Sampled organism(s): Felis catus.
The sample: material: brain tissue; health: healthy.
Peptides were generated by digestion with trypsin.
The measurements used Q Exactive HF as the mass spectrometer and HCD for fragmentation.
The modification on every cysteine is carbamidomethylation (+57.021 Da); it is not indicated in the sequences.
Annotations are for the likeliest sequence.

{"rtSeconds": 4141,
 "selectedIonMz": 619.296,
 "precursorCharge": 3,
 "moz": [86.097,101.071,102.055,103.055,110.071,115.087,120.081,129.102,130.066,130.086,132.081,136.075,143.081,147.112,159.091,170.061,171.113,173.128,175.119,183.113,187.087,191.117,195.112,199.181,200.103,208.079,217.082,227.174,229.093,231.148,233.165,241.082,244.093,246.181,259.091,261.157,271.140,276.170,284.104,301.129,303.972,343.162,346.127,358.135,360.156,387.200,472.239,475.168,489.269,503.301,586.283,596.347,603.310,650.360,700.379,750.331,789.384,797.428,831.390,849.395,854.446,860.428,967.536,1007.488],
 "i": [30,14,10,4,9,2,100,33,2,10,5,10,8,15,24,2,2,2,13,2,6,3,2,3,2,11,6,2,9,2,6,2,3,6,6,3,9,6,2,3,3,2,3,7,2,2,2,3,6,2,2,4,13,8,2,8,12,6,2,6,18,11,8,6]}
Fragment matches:
147.112	y1+ +K
246.181	y2+ +V
489.269	y4+ +NE
603.310	y5+ +N
789.384	y6+ +W
860.428	y7+ +A
1007.488	y8+ +F
276.170	b2+ +FK
750.331	b6+
849.395	b7+ +V
129.102	y1-H2O+
130.086	y1-NH3+
472.239	y4-NH3+
586.283	y5-NH3+
831.390	b7-H2O+
217.082	SE internal
229.093	NN internal
241.082	EE-H2O internal
244.093	NE internal
259.091	EE internal
301.129	WN internal
343.162	NEV internal
346.127	SEE internal
358.135	NNE internal
475.168	SEEE internal
102.055	immonium E
120.081	immonium F
159.091	immonium W
Top hit: FKSEEEVFAWNNEVK
Estimated probability: 99%
Next best: n/a
Share of listed intensity explained: 60% | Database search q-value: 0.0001 | Protein match: aldehyde dehydrogenase (NAD(+)) (ALDH7A1, A0ABI7ZYH5) | Protein's organism: Felis catus | Measured neutral mass: 1854.866 Da | Stretches of unproven order: F1-K2, S3-E6, N12-E13